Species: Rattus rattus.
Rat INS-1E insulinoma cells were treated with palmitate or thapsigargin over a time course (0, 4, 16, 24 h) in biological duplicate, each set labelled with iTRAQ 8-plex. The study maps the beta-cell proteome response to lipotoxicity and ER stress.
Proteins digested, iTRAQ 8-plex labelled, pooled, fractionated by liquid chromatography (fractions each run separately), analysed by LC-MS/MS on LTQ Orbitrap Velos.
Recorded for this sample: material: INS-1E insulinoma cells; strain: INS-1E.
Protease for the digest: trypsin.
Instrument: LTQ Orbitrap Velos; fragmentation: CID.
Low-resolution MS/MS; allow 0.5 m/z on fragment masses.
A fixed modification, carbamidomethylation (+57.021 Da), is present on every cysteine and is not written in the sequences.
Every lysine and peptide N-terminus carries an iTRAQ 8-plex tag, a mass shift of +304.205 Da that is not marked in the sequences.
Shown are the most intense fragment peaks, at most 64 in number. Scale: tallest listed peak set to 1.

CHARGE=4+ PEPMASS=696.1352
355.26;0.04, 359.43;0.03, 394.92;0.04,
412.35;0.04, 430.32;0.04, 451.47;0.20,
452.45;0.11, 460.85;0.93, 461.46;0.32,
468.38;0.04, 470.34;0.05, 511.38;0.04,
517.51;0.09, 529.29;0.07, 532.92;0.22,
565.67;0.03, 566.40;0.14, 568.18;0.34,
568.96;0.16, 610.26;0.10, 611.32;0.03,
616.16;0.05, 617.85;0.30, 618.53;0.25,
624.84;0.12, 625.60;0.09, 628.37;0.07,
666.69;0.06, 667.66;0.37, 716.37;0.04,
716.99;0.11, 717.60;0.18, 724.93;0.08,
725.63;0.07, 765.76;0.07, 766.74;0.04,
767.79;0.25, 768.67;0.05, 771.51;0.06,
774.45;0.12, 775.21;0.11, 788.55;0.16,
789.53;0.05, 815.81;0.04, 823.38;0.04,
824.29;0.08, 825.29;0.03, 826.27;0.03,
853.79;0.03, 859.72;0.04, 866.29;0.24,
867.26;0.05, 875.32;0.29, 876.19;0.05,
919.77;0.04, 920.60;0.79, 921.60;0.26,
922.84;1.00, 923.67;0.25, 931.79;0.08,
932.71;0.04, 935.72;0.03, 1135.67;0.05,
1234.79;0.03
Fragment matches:
451.47,y1
566.40,y2
412.35,y4(2+)
920.60,y5
460.85,y5(2+)
517.51,y6(2+)
568.18,y7(2+)
624.84,y8(2+)
724.93,y10(2+)
774.45,y11(2+)
824.29,y12(2+)
859.72,y13(2+)
717.60,b4
788.55,b5
935.72,b6
532.92,b7(2+)
1135.67,b8
1234.79,b9
667.66,b10(2+)
716.99,b11(2+)
767.79,b12(2+)
875.32,b14(2+)
931.79,b15(2+)
628.37,b3-18
771.51,b5-17
866.29,b14-18(2+)
922.84,b15-18(2+)
618.53,a3
789.53,b5+i
921.60,y5+i
Match: INNAAFEAVVVTNTIPQEDK (99%)
Intensity explained: 72%
Measured neutral mass: 2780.512 Da